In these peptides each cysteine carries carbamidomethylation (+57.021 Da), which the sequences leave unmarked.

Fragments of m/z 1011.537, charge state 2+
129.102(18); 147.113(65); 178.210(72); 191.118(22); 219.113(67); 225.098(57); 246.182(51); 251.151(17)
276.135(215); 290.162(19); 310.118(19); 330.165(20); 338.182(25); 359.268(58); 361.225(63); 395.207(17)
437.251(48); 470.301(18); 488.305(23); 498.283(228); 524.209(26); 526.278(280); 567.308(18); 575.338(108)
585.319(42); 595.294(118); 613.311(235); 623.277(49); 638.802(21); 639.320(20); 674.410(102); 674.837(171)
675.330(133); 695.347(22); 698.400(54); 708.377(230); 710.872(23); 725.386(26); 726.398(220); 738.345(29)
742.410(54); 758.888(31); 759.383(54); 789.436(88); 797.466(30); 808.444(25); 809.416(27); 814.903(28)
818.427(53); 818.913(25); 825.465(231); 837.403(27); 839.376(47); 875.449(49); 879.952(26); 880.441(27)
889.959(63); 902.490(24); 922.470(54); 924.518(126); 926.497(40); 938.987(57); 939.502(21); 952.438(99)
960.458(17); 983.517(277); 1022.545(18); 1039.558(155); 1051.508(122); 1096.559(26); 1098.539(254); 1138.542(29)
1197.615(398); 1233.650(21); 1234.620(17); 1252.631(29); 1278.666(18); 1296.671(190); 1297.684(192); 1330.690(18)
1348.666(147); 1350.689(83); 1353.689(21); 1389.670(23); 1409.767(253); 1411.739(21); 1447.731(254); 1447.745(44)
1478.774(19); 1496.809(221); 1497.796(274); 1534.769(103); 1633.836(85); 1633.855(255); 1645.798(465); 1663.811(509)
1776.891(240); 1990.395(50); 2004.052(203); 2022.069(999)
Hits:
* AFGLHSLVVDGHDVSELVK (prob. 0.99)
Calculated monoisotopic mass: 2021.0582 Da
Explained intensity: 77%
Backbone bonds with an ion: 17 of 18
Measured neutral mass: 2021.059 Da
Residues the ladder does not order: A1-F2
Fragment ions: y1-H2O 129.102, y1 147.113, a2 191.118, b2 219.113, int HS 225.098, y2 246.182, int LH 251.151, b3 276.135, int DGH 310.118, int SEL 330.165, int LHS 338.182, y3 359.268, int GLHS 395.207, int HSLV 437.251, y4-H2O 470.301, y4 488.305, a5 498.283, b5 526.278, y5 575.338, a6 585.319, b6-H2O 595.294, b6 613.311, y6 674.410, b13++ 674.837, a7 698.400, b7-H2O 708.377, b7 726.398, b15-H2O++ 758.888, y7 789.436, a8 797.466, b8 825.465, b17-H2O++ 879.952, y17++ 902.490, y8 926.497, y9 983.517, b10 1039.558, y10 1098.539, y11 1197.615, b12 1233.650, y12-H2O 1278.666, y12 1296.671, y12 isotope 1297.684, b13 1348.666, y13 1409.767, b14 1447.731, y14-H2O 1478.774, y14 1496.809, b15 1534.769, y15 1633.855, b16-H2O 1645.798, b16 1663.811, b17 1776.891, parent 2022.069

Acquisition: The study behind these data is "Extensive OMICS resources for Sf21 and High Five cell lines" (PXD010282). The study covers Spodoptera frugiperda and Trichoplusia ni. Recorded for this sample: strain: High Five; material: cells; extract: tryptic peptides, high pH reversed-phase prefractionated; method: MaxQuant Andromeda peak list, HCD FTMS. enzyme=trypsin. Processing: isotope clusters collapsed and converted to charge 1; other peaks left as measured.